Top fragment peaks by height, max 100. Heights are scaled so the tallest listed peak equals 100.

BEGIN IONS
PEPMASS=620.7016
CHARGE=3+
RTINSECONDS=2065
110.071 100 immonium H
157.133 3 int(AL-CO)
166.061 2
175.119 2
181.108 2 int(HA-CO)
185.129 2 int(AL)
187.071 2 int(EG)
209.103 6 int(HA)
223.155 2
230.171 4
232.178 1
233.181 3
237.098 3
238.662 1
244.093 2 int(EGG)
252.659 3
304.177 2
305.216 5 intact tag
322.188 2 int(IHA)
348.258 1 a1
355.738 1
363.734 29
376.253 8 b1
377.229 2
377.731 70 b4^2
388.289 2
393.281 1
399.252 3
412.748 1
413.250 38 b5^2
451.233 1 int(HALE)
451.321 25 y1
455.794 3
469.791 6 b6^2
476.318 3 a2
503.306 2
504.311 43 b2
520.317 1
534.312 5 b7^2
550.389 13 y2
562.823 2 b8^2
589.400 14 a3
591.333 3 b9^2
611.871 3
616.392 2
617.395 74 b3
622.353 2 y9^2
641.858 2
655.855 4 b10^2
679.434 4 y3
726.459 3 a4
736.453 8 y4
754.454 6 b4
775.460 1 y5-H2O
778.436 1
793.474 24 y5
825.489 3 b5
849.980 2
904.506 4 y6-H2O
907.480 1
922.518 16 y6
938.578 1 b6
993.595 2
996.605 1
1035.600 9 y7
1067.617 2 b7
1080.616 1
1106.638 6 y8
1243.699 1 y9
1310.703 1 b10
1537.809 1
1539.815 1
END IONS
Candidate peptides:
1. [+304.2071]-AQIHALEGGEVK[+304.2071] (very strong)
PTMs: a TMTpro tag on the N-terminus and a TMTpro tag on K12
Formula: C70[13C]14H140N18[15N]4O24
Theoretical neutral mass: 1859.0762 Da
Bonds covered: 11 of 11
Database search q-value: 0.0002
Measured neutral mass: 1859.083 Da

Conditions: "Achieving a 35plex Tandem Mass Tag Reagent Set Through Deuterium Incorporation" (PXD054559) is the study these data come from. The sample was taken from Homo sapiens. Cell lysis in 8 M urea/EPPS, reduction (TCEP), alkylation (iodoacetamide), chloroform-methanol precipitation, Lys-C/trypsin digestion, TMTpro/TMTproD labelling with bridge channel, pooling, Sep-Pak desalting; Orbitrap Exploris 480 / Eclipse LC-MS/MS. Conditions of this sample: material: cells. Proteins were proteolysed with trypsin. Fragmented using HCD.